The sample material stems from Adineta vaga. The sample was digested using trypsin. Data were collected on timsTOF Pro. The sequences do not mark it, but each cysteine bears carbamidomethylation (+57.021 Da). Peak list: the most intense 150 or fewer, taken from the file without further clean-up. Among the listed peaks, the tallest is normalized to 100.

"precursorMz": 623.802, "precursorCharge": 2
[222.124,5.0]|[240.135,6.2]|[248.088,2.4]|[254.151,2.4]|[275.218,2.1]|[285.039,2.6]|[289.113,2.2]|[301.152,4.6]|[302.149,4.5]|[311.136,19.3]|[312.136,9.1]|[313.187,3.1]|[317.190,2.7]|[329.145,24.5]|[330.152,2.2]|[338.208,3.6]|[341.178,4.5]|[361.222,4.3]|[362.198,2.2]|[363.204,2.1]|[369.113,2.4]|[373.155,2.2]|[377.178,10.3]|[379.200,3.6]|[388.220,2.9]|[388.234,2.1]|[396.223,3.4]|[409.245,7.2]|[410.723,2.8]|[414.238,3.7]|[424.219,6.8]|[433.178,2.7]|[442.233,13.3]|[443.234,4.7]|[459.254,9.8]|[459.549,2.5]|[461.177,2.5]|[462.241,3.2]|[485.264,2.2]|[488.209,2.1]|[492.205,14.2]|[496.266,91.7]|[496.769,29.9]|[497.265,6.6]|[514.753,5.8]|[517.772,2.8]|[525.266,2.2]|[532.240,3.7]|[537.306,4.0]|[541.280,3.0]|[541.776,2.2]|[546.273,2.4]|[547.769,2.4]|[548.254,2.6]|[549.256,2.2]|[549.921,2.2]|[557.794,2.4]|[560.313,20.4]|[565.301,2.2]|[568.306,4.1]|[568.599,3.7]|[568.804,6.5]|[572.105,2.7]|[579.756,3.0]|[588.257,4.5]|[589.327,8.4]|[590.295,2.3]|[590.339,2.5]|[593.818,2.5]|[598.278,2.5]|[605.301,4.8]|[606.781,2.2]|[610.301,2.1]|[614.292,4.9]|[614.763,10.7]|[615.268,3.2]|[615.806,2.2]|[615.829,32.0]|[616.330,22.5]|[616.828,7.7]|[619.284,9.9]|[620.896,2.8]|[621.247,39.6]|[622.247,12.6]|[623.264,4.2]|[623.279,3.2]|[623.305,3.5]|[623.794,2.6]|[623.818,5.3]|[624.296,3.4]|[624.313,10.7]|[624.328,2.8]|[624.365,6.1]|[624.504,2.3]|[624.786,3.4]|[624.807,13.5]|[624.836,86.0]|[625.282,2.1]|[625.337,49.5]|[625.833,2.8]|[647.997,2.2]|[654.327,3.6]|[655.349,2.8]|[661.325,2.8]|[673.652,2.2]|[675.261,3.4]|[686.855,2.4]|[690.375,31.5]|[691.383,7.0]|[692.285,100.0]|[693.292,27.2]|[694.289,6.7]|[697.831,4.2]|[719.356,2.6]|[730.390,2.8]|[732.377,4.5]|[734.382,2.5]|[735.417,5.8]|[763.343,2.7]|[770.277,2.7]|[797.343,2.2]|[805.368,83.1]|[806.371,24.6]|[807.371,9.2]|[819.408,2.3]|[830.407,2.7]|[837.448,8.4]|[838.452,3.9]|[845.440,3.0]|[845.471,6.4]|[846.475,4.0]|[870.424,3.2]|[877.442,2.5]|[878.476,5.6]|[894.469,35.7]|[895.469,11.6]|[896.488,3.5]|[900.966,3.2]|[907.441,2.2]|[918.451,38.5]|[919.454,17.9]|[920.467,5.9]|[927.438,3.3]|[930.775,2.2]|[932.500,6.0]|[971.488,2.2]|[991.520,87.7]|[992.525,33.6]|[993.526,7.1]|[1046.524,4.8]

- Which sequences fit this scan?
  1) EAQLIAEDSDR [0.99]

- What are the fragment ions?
  a3 (301.152); b3-18 (311.136); b3-18 iso1 (312.136); internal-AQL (313.187); b3 (329.145); b3 iso1 (330.152); y3 (377.178); a4 (414.238); b4-18 (424.219); b4 (442.233); b4 iso1 (443.234); y4 (492.205); y9-18^2+ (514.753); b5-18 (537.306); y5 (621.247); y5 iso1 (622.247); y6-17 (675.261); y6 (692.285); y6 iso1 (693.292); y6 iso2 (694.289); y7 (805.368); y7 iso1 (806.371); y7 iso2 (807.371); b8 (870.424); y8 (918.451); y8 iso1 (919.454); y9 (1046.524)